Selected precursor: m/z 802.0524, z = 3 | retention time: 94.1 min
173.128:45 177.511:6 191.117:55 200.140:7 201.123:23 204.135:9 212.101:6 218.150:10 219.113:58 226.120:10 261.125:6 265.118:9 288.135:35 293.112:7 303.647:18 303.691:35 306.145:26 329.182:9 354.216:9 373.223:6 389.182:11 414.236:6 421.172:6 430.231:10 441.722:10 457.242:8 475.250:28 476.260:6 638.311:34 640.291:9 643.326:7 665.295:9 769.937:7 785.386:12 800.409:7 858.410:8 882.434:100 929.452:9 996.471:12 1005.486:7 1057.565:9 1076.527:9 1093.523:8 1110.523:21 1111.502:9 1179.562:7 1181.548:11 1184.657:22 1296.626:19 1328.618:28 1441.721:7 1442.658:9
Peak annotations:
y2	218.150
y4	475.250
y5	638.311
y6	785.386
y7	882.434
y7++	441.722
y8	996.471
y9	1110.523
y10	1181.548
y11	1328.618
y12	1441.721
y19++	1093.523
b2	219.113
b3	306.145
b10	1076.527
y2-H2O	200.140
y2-NH3	201.123
y3-NH3	329.182
y4-H2O	457.242
b3-H2O	288.135
a2	191.117
internal NP	212.101
internal YE-CO	265.118
internal YE	293.112
internal GDKL	414.236
internal YEQ	421.172
internal PFYEQ	665.295
ID: FASIEDGDKLFANNPFYEQAK
Reliability: secure, 99%
Other candidates: none close
Mods: none
Elemental formula: C110H158N26O35
Precursor error: -1.2 ppm
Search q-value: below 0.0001
Measured neutral mass: 2403.135 Da
Order not shown by the fragments: F1-A2, I4-K9, E18-Q19, A20-K21

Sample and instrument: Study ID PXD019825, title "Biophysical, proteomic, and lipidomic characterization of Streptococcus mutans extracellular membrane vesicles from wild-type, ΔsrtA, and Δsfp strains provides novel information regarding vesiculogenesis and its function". The sample was taken from Streptococcus mutans serotype C. Experimental condition: material: cytoplasmic membrane; medium: Terleckyj defined medium; genotype: wild type. The enzyme used for digestion was trypsin. The mass spectrometer was Q Exactive HF.